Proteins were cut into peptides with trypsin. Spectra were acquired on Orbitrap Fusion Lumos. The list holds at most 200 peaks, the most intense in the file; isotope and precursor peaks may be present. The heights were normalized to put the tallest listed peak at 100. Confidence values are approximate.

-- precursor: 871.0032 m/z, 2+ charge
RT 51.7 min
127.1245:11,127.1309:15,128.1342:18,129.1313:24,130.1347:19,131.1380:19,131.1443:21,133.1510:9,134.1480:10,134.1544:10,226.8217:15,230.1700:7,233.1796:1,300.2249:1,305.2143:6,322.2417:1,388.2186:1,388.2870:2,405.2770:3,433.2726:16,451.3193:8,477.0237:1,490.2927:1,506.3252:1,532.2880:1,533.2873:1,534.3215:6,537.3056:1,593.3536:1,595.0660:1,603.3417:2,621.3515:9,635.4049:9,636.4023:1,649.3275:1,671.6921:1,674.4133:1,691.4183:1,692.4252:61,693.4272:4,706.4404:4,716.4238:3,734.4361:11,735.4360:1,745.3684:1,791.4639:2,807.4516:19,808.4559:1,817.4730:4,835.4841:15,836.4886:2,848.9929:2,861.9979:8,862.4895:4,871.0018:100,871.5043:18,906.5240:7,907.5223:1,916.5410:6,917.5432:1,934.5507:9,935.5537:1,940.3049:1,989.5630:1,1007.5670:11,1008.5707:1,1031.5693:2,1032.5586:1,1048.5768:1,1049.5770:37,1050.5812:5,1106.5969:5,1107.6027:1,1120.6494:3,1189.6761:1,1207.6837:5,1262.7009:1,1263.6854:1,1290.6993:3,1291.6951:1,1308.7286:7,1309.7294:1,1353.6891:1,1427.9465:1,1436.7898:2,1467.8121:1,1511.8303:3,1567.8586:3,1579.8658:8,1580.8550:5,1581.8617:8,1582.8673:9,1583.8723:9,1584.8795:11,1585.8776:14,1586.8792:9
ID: [TMTpro]-QTSLTVN[Deamidated]GPSK[TMTpro]
Probability: 99%
PTMs: a TMTpro tag on the N-terminus, deamidation on N7 and a TMTpro tag on K11; Calculated mass: 1739.9915 Da; Intensity explained: 81%; Cleavages seen: 9 of 10; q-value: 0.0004
What each peak is: 127.1245 reporter ion, 127.1309 reporter ion, 128.1342 reporter ion, 129.1313 reporter ion, 130.1347 reporter ion, 131.1380 reporter ion, 131.1443 reporter ion, 133.1510 reporter ion, 134.1480 reporter ion, 134.1544 reporter ion, 305.2143 intact tag, 405.2770 a1, 433.2726 b1, 451.3193 y1, 506.3252 a2, 534.3215 b2, 593.3536 a3, 603.3417 b3-18, 621.3515 b3, 635.4049 y3, 636.4023 y3 isotope, 674.4133 y4-18, 692.4252 y4, 693.4272 y4 isotope, 706.4404 a4, 716.4238 b4-18, 734.4361 b4, 735.4360 b4 isotope, 807.4516 y5, 808.4559 y5 isotope, 817.4730 b5-18, 835.4841 b5, 836.4886 b5 isotope, 861.9979 precursor-18^2+, 871.0018 precursor^2+, 871.5043 precursor^2+ isotope, 906.5240 y6, 907.5223 y6 isotope, 916.5410 b6-18, 917.5432 b6-18 isotope, 934.5507 b6, 935.5537 b6 isotope, 989.5630 y7-18, 1007.5670 y7, 1008.5707 y7 isotope, 1031.5693 b7-18, 1032.5586 b7-17, 1049.5770 b7, 1050.5812 b7 isotope, 1106.5969 b8, 1107.6027 b8 isotope, 1120.6494 y8, 1189.6761 y9-18, 1207.6837 y9, 1308.7286 y10, 1309.7294 y10 isotope